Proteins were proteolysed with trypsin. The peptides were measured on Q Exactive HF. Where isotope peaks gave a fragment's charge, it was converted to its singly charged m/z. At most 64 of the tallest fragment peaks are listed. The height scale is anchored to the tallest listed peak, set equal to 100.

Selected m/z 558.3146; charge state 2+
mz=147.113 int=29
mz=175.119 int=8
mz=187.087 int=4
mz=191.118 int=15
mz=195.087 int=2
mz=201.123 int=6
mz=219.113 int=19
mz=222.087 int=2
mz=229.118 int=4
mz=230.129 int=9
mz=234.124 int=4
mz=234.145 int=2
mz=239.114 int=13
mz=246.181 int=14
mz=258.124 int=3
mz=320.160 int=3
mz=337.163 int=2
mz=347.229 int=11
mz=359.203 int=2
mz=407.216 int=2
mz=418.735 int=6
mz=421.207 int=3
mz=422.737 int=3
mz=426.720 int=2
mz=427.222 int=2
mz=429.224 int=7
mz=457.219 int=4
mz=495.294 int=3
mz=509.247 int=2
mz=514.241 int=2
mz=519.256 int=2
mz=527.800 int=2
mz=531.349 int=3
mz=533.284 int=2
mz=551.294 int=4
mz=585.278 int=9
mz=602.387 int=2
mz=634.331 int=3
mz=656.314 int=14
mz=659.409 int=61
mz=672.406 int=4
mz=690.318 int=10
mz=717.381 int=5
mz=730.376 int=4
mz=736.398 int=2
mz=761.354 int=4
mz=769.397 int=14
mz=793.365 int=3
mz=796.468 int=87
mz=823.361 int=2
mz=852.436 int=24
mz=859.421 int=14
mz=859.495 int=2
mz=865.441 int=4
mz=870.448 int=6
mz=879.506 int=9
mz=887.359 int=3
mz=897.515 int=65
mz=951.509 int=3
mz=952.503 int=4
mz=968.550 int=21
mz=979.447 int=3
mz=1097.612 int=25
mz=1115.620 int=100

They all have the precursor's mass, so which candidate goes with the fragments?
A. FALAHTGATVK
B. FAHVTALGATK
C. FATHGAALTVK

FATHGAALTVK, listed as C. Ion matches (b and y): 8 for A, 4 for B and 17 for C.

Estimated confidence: 0.99
Assigned peaks: y1 = 147.113; a2 = 191.118; internal HG = 195.087; internal TV = 201.123; b2 = 219.113; internal TH = 239.114; y2 = 246.181; b3 = 320.160; internal HGAA = 337.163; y3 = 347.229; b9-H2O++ = 426.720; b9-H2O++ 13C = 427.222; a4 = 429.224; b4 = 457.219; b5 = 514.241; y5 = 531.349; b6 = 585.278; y6 = 602.387; b7 = 656.314; y7 = 659.409; b8 = 769.397; y8 = 796.468; b9-H2O = 852.436; b9 = 870.448; y9-H2O = 879.506; y9 = 897.515; b10-H2O = 951.509; y10 = 968.550; precursor = 1115.620